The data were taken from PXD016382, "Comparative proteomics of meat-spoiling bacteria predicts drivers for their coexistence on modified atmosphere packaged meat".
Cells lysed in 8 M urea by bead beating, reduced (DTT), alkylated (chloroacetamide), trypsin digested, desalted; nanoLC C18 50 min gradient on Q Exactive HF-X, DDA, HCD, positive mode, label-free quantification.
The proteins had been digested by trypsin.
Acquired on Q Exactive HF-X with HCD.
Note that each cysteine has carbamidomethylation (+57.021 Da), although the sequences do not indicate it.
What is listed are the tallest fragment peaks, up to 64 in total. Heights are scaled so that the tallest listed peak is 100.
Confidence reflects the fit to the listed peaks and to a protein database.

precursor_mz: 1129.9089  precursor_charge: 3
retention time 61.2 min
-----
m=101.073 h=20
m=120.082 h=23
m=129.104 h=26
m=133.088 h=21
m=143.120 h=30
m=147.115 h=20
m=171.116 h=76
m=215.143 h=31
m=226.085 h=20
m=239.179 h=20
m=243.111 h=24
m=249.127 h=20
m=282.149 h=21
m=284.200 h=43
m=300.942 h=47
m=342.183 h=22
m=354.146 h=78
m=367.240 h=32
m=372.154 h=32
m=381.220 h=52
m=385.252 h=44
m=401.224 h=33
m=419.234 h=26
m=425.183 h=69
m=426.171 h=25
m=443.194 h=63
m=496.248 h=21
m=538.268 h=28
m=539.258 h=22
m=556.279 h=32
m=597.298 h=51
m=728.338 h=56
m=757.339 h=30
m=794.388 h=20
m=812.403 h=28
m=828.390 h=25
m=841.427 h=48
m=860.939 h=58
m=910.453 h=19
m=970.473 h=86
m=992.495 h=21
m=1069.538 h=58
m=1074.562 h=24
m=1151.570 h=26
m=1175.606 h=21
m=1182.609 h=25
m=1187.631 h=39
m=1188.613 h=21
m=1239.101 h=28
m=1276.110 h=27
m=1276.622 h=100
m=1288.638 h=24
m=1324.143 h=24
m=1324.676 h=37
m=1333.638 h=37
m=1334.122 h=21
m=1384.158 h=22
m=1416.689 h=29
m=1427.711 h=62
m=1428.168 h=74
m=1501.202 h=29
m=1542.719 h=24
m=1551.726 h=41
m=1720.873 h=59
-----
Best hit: ENQALGQAVENAEVDVPEVMIEQETEM[Oxidation]LKK
Confidence: probable
Elemental formula: C142H235N37O54S2; Theoretical neutral mass: 3386.6222 Da; Precursor error: +24.4 ppm; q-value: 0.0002; Protein's organism: Brochothrix thermosphacta; Residues whose order the peaks leave open: E1-Q3, G6-Q7, E10-D15, P17-I21, E22-K29
Assigned peaks:
m/z 147.115: y1
m/z 1151.570: y9
m/z 1720.873: y14
m/z 860.939: y14++
m/z 910.453: y15++
m/z 1239.101: y21++
m/z 1288.638: y22++
m/z 1324.143: y23++
m/z 1416.689: y25++
m/z 372.154: b3
m/z 443.194: b4
m/z 556.279: b5
m/z 812.403: b8
m/z 129.104: y1-H2O
m/z 226.085: b2-H2O
m/z 354.146: b3-H2O
m/z 425.183: b4-H2O
m/z 426.171: b4-NH3
m/z 538.268: b5-H2O
m/z 539.258: b5-NH3
m/z 794.388: b8-H2O
m/z 1551.726: b15-NH3
m/z 101.073: Imm-Q